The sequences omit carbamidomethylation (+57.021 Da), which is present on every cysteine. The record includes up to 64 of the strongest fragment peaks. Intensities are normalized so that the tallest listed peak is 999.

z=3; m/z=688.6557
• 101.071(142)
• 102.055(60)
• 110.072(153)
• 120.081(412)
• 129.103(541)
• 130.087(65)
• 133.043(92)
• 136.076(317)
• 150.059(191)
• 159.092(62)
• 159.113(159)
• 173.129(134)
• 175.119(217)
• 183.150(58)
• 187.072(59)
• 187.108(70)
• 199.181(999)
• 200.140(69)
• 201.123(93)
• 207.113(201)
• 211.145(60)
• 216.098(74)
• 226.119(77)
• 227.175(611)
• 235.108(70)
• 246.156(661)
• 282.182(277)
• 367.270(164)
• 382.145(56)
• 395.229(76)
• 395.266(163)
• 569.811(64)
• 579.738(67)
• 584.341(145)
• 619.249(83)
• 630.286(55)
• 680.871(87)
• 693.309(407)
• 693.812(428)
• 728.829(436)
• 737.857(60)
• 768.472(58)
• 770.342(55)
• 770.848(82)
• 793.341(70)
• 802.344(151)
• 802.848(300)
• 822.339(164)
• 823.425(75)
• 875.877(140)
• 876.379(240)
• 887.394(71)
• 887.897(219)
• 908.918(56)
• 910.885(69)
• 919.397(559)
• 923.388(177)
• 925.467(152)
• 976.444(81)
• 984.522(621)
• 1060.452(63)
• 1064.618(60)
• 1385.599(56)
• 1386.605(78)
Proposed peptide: LLSFM(ox)APIDHTTMNDDAR
Assignment confidence: 0.99
Alternatives: none
PTMs: oxidation on M5
Calculated monoisotopic mass: 2062.9452 Da
Precursor mass error: +0.0 ppm
Share of listed intensity explained: 62%
Organism: Homo sapiens
Labelled peaks: 110.072 immonium H, 120.081 immonium F, 173.129 int LS-CO, 175.119 y(1), 183.150 int PI-CO, 187.072 int DA, 199.181 a(2), 201.123 int LS, 207.113 int SF-CO, 211.145 int PI, 227.175 b(2), 235.108 int SF, 246.156 y(2), 282.182 int API, 382.145 int SFM(ox), 693.309 y(12)^2, 693.812 y(12)^2 iso1, 728.829 y(13)^2, 737.857 b(13)^2, 770.342 y(14)-CH4SO^2, 770.848 y(14)-CH4SO^2 iso1, 793.341 y(14)-H2O^2, 802.344 y(14)^2, 822.339 y(7), 875.877 y(15)^2, 876.379 y(15)^2 iso1, 887.394 y(16)-CH4SO^2, 910.885 y(16)-NH3^2, 919.397 y(16)^2, 923.388 y(8), 1060.452 y(9), 1385.599 y(12), 1386.605 y(12) iso1

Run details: The sample material stems from Homo sapiens. Experimental condition: strain: K562; material: nuclear fraction; extract: total protein; method: nanoLC-MS/MS Q Exactive Plus, data-dependent. Digestion: trypsin. The method of fragmentation was HCD.